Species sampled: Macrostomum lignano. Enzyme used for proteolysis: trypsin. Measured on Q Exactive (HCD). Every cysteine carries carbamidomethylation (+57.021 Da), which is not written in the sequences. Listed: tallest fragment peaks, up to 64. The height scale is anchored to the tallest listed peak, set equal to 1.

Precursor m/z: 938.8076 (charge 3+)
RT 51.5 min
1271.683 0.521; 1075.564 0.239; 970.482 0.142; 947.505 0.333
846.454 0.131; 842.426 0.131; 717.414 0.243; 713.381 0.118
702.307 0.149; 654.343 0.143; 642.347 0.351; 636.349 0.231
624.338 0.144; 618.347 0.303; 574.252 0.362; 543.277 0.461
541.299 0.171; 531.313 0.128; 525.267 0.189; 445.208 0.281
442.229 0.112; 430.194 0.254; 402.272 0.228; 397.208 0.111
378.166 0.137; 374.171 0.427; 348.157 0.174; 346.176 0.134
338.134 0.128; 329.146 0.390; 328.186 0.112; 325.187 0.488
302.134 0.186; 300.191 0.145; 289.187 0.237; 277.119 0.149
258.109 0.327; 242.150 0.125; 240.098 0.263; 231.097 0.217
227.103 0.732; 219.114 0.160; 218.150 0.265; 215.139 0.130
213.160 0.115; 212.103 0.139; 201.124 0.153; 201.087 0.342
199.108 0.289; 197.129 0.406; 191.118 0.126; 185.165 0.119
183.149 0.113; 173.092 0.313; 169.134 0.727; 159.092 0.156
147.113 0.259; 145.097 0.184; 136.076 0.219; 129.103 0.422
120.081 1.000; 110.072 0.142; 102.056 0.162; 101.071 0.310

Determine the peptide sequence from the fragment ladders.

A neutral mass of 2813.401 Da follows from the precursor at m/z 938.8076 with charge 3+.

The y series goes from the C-terminus, and its starting value is water plus a proton (19.018):
y1 147.113: +128.095 = K
y2 218.150: +71.037 = A
y3 289.187: +71.037 = A
y4 402.272: +113.085 = L/I
y5 531.313: +129.041 = E
y6 618.347: +87.034 = S
y7 717.414: +99.067 = V
y8 846.454: +129.040 = E
y9 947.505: +101.051 = T
y10 1075.564: +128.059 = Q
y12 1271.683: +196.119 = a gap (could be P + V, in either order)
Remainder from the last y ion to MH+: 1542.73 = an open gap

b ions in order from the N-terminus, measured from a proton (1.007):
b2 173.092: +172.085 = a gap (could be A + T, in either order)
b3 302.134: +129.042 = E
b4 430.194: +128.060 = Q
b5 543.277: +113.083 = L/I
b6 642.347: +99.070 = V
b7 713.381: +71.034 = A
b8 842.426: +129.045 = E
b9 970.482: +128.056 = Q

Between the cleavages of b 970.482 and y 1271.683, by the precursor mass: 573.25 = an open gap

So far the sequence reads <172.085>EQLVAEQ<573.25><196.119>QTEVSELAAK, with masses in place of the unread parts. L = Leu or Ile.

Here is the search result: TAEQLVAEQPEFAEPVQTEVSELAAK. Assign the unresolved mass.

The gap of 172.085 is TA, calculated 172.085.
The gap of 573.25 is PEFAE, calculated 573.243.
The gap of 196.119 is PV, calculated 196.121.
The peptide's calculated mass is 2813.397 Da.

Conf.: 99%
Fragment matches:
- imm Q, 101.07
- imm E, 102.06
- imm F, 120.08
- y1-H2O, 129.10
- y3^2+, 145.10
- y1, 147.11
- internal PV-CO, 169.13
- b2, 173.09
- internal LV-CO, 185.17
- internal FA-CO, 191.12
- internal PV, 197.13
- internal PE-CO, 199.11
- internal AE, 201.09
- y2-NH3, 201.12
- internal LV, 213.16
- y2, 218.15
- internal FA, 219.11
- internal PE, 227.10
- internal TE, 231.10
- internal EQ-H2O, 240.10
- internal QL, 242.15
- internal EQ, 258.11
- internal EF, 277.12
- y3, 289.19
- b3, 302.13
- internal PVQ, 325.19
- internal AEQ, 329.15
- internal EFA, 348.16
- internal PEF, 374.17
- internal AEPV, 397.21
- y4, 402.27
- b4, 430.19
- internal AEQL, 442.23
- internal PEFA, 445.21
- b5-H2O, 525.27
- y5, 531.31
- b5, 543.28
- internal PEFAE, 574.25
- y6, 618.35
- b6-H2O, 624.34
- y12^2+, 636.35
- b6, 642.35
- internal PVQTEV, 654.34
- b7, 713.38
- y7, 717.41
- b8, 842.43
- y8, 846.45
- y9, 947.51
- b9, 970.48
- y10, 1075.56
- y12, 1271.68